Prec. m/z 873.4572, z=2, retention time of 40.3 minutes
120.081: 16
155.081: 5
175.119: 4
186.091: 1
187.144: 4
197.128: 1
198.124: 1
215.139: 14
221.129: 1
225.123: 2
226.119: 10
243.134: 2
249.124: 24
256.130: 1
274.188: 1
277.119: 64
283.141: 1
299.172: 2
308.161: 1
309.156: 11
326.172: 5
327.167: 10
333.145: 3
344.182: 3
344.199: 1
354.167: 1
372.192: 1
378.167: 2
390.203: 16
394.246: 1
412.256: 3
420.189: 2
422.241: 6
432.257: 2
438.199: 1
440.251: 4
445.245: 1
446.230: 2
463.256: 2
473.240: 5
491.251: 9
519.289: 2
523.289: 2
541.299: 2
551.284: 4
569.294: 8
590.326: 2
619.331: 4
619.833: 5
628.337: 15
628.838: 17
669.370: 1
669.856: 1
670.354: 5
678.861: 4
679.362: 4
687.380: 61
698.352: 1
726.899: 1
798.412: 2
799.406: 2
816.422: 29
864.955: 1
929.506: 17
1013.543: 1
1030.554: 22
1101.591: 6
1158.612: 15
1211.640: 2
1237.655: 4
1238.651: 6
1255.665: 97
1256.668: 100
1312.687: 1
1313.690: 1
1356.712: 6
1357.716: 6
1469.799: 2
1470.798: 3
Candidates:
#1 FELTPGATIEPASGTVR	near certain
PTMs: none; Chemical formula: C77H124N20O26; Calculated monoisotopic mass: 1744.8996 Da; Intensity explained: 92%; Bonds covered: 14 of 16; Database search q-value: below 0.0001; Observed mass: 1744.900 Da; Stretches of unproven order: F1-E2, G14-T15
Peak assignments:
- y13 isotope, 1256.668
- y13, 1255.665
- b2, 277.119
- y7, 687.380
- y8, 816.422
- a2, 249.124
- y10, 1030.554
- y13++ isotope, 628.838
- y9, 929.506
- Imm-F, 120.081
- b3, 390.203
- y13++, 628.337
- y12, 1158.612
- LT internal, 215.139
- PGA internal, 226.119
- TPGA internal, 327.167
- b4, 491.251
- PGATIE internal, 569.294
- y11, 1101.591
- y14 isotope, 1357.716
- y14, 1356.712
- y13-H2O isotope, 1238.651
- y7-NH3, 670.354
- PG internal, 155.081
- b4-H2O, 473.240
- ELT-H2O internal, 326.172
- y13-H2O++ isotope, 619.833
- y13-H2O++, 619.331
- y13-H2O, 1237.655
- y1, 175.119
- y14++ isotope, 679.362
- LT-CO internal, 187.144
- PGATI internal, 440.251
- y14++, 678.861
- y15 isotope, 1470.798
- ELT internal, 344.182
- y4, 432.257
- y5, 519.289
- b8-H2O, 799.406
- y8-H2O, 798.412
- EL internal, 243.134
- y15, 1469.799
- a4, 463.256
- EL-H2O internal, 225.123
- y6, 590.326
- TPG internal, 256.130
- b3-H2O, 372.192
- LT-H2O internal, 197.128
- y7-H2O, 669.370
- y2, 274.188
- b7-H2O, 698.352
- y14-H2O++, 669.856

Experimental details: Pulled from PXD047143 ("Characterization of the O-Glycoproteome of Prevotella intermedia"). The biological source of the sample is Prevotella intermedia ATCC 25611 = DSM 20706. Sample conditions: strain: ATCC 25611. Protease: trypsin. Spectra from Orbitrap Fusion Lumos.